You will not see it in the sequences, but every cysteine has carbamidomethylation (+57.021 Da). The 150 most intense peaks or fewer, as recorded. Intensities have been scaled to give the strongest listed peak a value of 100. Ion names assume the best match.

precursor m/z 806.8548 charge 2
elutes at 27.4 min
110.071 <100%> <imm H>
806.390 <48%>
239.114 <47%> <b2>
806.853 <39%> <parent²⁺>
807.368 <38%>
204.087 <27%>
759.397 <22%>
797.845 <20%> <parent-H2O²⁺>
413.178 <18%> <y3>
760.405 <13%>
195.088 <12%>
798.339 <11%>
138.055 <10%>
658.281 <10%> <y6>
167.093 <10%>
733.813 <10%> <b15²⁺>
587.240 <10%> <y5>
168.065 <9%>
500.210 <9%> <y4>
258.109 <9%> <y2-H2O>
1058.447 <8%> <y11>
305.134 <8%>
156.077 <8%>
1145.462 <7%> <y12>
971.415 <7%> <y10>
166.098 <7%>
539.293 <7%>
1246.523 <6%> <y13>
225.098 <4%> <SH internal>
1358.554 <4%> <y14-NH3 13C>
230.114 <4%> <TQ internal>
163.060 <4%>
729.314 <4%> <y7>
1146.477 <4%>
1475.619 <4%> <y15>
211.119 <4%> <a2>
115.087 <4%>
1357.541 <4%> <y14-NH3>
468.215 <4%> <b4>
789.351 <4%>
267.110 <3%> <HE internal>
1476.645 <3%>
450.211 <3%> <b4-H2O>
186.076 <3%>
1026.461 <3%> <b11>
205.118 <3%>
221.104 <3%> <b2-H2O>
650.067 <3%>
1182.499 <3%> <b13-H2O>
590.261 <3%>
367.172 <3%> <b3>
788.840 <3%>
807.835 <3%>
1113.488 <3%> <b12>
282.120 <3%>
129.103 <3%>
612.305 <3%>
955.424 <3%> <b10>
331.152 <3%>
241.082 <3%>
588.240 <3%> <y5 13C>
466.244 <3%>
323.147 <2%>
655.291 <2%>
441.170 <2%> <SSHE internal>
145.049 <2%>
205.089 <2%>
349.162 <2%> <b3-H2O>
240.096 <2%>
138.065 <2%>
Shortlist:
* HTQTSSGGQAASSHEQ, probability 0.99
PTMs: none | Elemental formula: C62H97N23O28 | Theoretical neutral mass: 1611.6873 Da | Bonds covered: 12 of 15 | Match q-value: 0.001 | Measured neutral mass: 1611.695 Da | Specificity: one end was not made by the enzyme | Residues whose order the peaks leave open: G7-Q9, H14-E15

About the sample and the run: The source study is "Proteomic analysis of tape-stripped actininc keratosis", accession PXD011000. Sample: Homo sapiens. Protease for the digest: trypsin. Which instrument and fragmentation? Q Exactive and HCD.